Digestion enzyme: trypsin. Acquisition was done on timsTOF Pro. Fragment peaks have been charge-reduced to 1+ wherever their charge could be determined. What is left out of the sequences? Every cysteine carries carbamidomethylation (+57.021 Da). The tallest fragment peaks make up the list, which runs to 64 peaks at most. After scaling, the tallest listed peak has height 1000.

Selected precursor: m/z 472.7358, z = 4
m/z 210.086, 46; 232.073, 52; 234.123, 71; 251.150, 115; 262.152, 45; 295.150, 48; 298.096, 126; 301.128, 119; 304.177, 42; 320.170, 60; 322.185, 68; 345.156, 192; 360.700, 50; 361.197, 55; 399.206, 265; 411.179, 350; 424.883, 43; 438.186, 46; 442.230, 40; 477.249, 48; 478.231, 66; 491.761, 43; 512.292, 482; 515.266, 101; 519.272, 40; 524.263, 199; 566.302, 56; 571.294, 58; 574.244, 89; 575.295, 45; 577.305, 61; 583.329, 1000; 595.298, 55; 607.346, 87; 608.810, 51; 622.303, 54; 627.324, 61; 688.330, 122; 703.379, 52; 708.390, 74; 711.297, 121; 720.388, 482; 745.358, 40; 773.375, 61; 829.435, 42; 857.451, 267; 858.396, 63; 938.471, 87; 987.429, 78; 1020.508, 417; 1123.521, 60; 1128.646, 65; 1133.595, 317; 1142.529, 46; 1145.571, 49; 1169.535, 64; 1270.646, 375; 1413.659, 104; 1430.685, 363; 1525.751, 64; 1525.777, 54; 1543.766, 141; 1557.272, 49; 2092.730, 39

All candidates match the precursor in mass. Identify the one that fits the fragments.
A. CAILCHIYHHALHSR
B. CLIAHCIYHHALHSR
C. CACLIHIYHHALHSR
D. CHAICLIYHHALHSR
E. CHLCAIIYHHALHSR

Answer: A
Ion matches (b and y): 16 for A, 12 for B, 12 for C, 11 for D and 12 for E.

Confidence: near certain
Interpreted peaks:
262.152: y2
399.206: y3
512.292: y4
583.329: y5
720.388: y6
360.700: y6 2+
857.451: y7
1020.508: y8
1133.595: y9
1270.646: y10
1430.685: y11
1543.766: y12
515.266: y12 3+
232.073: b2
345.156: b3
745.358: b12 2+
566.302: y5-NH3
627.324: y10-NH3 2+
1413.659: y11-NH3
1525.751: y12-H2O
251.150: internal-HI
298.096: internal-CH
301.128: internal-YH
322.185: internal-HAL
411.179: internal-LCH
438.186: internal-YHH
524.263: internal-ILCH
574.244: internal-CHIY